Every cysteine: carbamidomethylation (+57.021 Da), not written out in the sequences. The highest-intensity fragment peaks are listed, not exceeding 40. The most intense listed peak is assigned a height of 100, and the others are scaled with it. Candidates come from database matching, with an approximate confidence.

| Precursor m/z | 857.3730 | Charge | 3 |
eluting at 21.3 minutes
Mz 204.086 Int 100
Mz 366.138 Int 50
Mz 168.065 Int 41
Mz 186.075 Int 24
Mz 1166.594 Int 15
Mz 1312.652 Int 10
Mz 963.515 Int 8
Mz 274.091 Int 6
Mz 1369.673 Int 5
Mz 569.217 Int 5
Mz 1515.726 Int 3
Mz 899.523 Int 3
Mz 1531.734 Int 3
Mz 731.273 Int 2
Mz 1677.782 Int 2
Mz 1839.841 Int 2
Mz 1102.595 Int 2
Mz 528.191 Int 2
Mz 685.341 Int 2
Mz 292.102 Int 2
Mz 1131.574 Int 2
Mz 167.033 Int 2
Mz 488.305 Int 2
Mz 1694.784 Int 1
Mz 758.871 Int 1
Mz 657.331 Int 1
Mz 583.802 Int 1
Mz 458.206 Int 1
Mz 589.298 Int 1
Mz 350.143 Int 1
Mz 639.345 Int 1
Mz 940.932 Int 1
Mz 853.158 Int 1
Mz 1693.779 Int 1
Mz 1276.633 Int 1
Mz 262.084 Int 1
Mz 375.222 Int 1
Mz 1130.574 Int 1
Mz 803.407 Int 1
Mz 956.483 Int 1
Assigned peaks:
375.222 y(3) +VEK
488.305 y(4) +L
262.084 b(2) +NM(+15.99)
589.298 b(5) +TLL
458.206 b(4)-H2O
168.065 HexNAc-2H2O oxonium
186.075 HexNAc-H2O oxonium
204.086 HexNAc oxonium
366.138 HexHexNAc oxonium
528.191 Hex2HexNAc oxonium
583.802 Y1 2+
685.341 Y2 2+
963.515 Y0
1166.594 Y1
1312.652 Y1+Fuc
1369.673 Y2
1515.726 Y2+Fuc
1531.734 Y3
1693.779 Y4
1694.784 Y4 isotope
ID: NM(+15.99)TLLVEK plus an N-glycan near 1607 Da; its composition is open (90%)

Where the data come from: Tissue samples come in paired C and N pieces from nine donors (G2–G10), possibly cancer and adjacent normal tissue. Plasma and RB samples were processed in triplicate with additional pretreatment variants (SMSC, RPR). Proteolysis: trypsin. The technique used to fragment the peptides was HCD.